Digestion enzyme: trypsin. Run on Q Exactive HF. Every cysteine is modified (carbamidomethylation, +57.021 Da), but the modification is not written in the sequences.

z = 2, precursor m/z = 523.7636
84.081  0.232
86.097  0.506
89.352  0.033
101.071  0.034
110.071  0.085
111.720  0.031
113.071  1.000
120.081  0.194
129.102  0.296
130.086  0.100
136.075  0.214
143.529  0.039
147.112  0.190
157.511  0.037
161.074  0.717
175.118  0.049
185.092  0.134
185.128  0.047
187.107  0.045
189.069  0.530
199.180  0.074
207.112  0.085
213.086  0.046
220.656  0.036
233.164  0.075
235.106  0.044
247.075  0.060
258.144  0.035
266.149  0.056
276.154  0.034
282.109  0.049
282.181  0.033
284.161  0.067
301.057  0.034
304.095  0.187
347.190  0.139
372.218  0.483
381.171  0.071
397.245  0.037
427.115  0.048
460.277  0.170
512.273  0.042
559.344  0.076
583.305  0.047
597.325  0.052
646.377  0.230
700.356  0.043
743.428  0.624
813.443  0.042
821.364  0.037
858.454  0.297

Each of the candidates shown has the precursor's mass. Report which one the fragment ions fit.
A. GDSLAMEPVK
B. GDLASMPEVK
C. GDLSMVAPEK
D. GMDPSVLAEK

GMDPSVLAEK, option D.

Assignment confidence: 99%
Ion assignments: immonium K-NH3 (84.081) | immonium L/I (86.097) | y1-H2O (129.102) | y1-NH3 (130.086) | y1 (147.112) | a2 (161.074) | int PS (185.092) | int LA (185.128) | int SV (187.107) | b2 (189.069) | int DP (213.086) | int MD (247.075) | y2-H2O (258.144) | int PSV-H2O (266.149) | y2 (276.154) | int PSV (284.161) | b3 (304.095) | y3 (347.190) | y7++ (372.218) | int PSVL (397.245) | y4 (460.277) | y5 (559.344) | int PSVLAE (597.325) | y6 (646.377) | y7 (743.428) | y8 (858.454)